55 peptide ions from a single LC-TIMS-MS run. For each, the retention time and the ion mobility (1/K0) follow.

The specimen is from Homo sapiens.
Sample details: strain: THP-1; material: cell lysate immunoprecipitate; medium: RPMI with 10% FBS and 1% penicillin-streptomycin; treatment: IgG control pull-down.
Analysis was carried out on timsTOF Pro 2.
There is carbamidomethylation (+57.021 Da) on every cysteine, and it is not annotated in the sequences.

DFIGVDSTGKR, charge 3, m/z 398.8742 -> 1/K0 0.721, RT 13.9 min
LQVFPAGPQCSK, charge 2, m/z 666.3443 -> 1/K0 0.938, RT 35.0 min
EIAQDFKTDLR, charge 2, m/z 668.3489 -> 1/K0 0.976, RT 17.4 min
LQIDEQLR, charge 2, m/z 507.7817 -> 1/K0 0.843, RT 32.2 min
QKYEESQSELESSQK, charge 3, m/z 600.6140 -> 1/K0 0.805, RT 7.8 min
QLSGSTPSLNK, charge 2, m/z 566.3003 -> 1/K0 0.873, RT 10.9 min
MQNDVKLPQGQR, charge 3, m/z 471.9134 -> 1/K0 0.767, RT 10.8 min
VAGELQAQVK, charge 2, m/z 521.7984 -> 1/K0 0.824, RT 11.1 min
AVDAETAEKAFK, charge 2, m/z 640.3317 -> 1/K0 0.993, RT 14.1 min
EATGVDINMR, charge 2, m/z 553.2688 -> 1/K0 0.838, RT 14.9 min
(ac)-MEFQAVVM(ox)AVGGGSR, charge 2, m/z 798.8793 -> 1/K0 1.089, RT 42.7 min
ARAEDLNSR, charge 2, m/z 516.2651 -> 1/K0 0.833, RT 0.9 min
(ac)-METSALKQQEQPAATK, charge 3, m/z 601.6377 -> 1/K0 0.852, RT 16.0 min
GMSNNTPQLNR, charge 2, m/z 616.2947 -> 1/K0 0.892, RT 10.1 min
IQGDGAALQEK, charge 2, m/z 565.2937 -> 1/K0 0.843, RT 9.4 min
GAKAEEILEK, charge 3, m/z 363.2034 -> 1/K0 0.724, RT 36.7 min
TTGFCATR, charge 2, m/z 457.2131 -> 1/K0 0.772, RT 7.9 min
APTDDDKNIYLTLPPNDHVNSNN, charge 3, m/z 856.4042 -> 1/K0 0.897, RT 40.7 min
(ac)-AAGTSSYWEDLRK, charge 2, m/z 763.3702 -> 1/K0 1.043, RT 36.4 min
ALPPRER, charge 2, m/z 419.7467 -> 1/K0 0.775, RT 33.4 min
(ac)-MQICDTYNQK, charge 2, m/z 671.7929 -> 1/K0 0.954, RT 19.9 min
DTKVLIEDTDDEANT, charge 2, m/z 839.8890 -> 1/K0 1.022, RT 17.6 min
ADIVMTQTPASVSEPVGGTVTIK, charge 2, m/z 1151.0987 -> 1/K0 1.242, RT 37.1 min
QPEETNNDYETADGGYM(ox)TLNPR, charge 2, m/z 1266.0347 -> 1/K0 1.270, RT 26.4 min
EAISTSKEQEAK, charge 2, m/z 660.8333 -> 1/K0 0.974, RT 5.8 min
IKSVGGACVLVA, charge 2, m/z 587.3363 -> 1/K0 0.906, RT 37.3 min
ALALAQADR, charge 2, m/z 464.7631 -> 1/K0 0.810, RT 12.9 min
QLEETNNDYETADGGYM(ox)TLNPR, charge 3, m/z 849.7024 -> 1/K0 1.058, RT 27.6 min
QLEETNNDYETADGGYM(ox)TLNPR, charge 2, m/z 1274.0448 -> 1/K0 1.262, RT 27.7 min
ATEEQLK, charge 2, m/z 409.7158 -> 1/K0 0.753, RT 2.1 min
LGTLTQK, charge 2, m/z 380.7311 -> 1/K0 0.727, RT 8.0 min
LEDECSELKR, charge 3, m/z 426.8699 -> 1/K0 0.742, RT 8.7 min
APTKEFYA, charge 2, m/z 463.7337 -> 1/K0 0.788, RT 12.2 min
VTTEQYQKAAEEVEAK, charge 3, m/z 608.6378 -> 1/K0 0.874, RT 34.5 min
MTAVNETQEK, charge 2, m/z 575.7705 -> 1/K0 0.851, RT 7.0 min
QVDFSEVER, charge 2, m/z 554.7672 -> 1/K0 0.860, RT 16.1 min
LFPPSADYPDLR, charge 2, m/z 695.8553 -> 1/K0 0.960, RT 41.1 min
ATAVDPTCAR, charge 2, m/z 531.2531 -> 1/K0 0.825, RT 8.1 min
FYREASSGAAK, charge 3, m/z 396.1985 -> 1/K0 0.706, RT 6.2 min
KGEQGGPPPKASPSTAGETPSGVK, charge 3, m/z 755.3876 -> 1/K0 0.900, RT 37.1 min
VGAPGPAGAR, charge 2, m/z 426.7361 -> 1/K0 0.762, RT 7.3 min
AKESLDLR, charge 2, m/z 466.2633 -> 1/K0 0.820, RT 36.9 min
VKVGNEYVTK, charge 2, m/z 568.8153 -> 1/K0 0.883, RT 35.0 min
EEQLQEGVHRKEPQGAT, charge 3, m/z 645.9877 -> 1/K0 0.855, RT 7.5 min
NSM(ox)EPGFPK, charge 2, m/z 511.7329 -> 1/K0 0.817, RT 11.3 min
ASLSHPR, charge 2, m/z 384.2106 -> 1/K0 0.745, RT 29.2 min
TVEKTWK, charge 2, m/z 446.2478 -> 1/K0 0.780, RT 35.8 min
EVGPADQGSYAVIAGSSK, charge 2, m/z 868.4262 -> 1/K0 1.048, RT 27.9 min
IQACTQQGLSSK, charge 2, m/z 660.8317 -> 1/K0 0.937, RT 8.8 min
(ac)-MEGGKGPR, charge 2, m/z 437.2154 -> 1/K0 0.791, RT 6.9 min
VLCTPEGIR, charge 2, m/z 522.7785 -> 1/K0 0.834, RT 14.3 min
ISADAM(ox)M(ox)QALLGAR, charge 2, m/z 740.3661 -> 1/K0 0.979, RT 32.1 min
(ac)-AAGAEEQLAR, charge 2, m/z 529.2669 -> 1/K0 0.825, RT 8.3 min
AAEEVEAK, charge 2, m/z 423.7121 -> 1/K0 0.746, RT 0.9 min
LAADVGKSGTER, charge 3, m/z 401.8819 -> 1/K0 0.755, RT 6.9 min